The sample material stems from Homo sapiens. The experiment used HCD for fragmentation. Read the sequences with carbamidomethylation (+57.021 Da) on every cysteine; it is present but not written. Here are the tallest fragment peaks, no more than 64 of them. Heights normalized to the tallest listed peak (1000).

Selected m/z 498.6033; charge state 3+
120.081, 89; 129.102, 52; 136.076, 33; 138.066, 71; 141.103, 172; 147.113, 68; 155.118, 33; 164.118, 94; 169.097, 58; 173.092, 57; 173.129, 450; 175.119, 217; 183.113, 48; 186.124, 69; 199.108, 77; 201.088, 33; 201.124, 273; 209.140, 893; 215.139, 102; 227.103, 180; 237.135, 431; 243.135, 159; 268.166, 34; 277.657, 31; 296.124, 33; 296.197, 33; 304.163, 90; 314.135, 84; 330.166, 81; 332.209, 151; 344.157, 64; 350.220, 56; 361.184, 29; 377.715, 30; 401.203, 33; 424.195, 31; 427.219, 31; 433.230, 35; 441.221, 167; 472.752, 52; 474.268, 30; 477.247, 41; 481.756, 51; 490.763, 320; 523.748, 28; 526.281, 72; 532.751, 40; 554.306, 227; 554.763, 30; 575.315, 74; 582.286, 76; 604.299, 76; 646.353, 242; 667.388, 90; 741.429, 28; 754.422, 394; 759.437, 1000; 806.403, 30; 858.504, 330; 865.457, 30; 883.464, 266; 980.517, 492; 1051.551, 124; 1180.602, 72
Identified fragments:
175.12	y1
304.16	y2
441.22	y3
554.31	y4
277.66	y4++
667.39	y5
754.42	y6
377.72	y6++
883.46	y7
980.52	y8
490.76	y8++
1051.55	y9
526.28	y9++
1180.60	y10
201.12	b2
424.20	y3-NH3
865.46	y7-H2O
433.23	y7-H2O++
481.76	y8-H2O++
582.29	y10-NH3++
183.11	b2-H2O
296.20	b3-H2O
173.13	a2
141.10	AP-CO internal
169.10	AP internal
173.09	EA-CO internal
199.11	PE-CO internal
201.09	EA internal
215.14	LE-CO internal
227.10	PE internal
243.14	LE internal
296.12	PES-H2O internal
314.14	PES internal
330.17	SLE internal
401.20	SLEA internal
427.22	PESI internal
Possible peptides:
* LSLEAPESILHER - 0.99
PTMs: none
Error: -0.3 ppm
Backbone bonds with an ion: 11 of 12
Observed mass: 1492.788 Da